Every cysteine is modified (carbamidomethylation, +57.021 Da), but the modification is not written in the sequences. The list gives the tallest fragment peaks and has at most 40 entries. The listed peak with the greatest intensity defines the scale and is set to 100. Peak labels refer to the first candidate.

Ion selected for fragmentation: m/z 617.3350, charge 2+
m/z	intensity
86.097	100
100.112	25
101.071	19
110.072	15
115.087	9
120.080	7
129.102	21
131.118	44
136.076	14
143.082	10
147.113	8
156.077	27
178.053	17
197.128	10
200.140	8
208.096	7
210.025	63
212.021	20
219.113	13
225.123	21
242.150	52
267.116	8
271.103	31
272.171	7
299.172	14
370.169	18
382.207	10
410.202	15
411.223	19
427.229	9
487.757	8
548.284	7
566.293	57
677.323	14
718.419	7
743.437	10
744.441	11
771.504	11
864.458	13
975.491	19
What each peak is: 156.077 y1 +H, 271.103 y2 +D, 370.169 y3 +V, 566.293 y5 +PV, 864.458 y8 +GLQ, 242.150 b2 +LQ, 427.229 b4 +QG, 548.284 y5-H2O, 677.323 y6-NH3, 975.491 y9-NH3, 487.757 y9-H2O++, 225.123 b2-NH3, 410.202 b4-NH3, 197.128 int(PV), 299.172 int(QGL), 411.223 int(PVVD), 86.097 immonium L/I, 101.071 immonium Q, 110.072 immonium H
Peptide call: LQQGLQPVVDH
Estimated confidence: 99%
Competing matches: none close
Mods: none; Calculated mass: 1232.6513 Da; Precursor error: +3.3 ppm; Cleavages seen: 7 of 10; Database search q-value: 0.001; Neutral mass: 1232.655 Da; Order not shown by the fragments: L1-Q2, L5-Q6, P7-V8

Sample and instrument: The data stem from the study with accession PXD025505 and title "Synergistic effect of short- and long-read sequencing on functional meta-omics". Sample conditions: organism: human gut metagenome; material: feces; clinical group: healthy; extract: protein fraction from sequential DNA/RNA/protein extraction, in-gel tryptic digest. Peptides were generated by digestion with trypsin. Recorded on Q Exactive HF.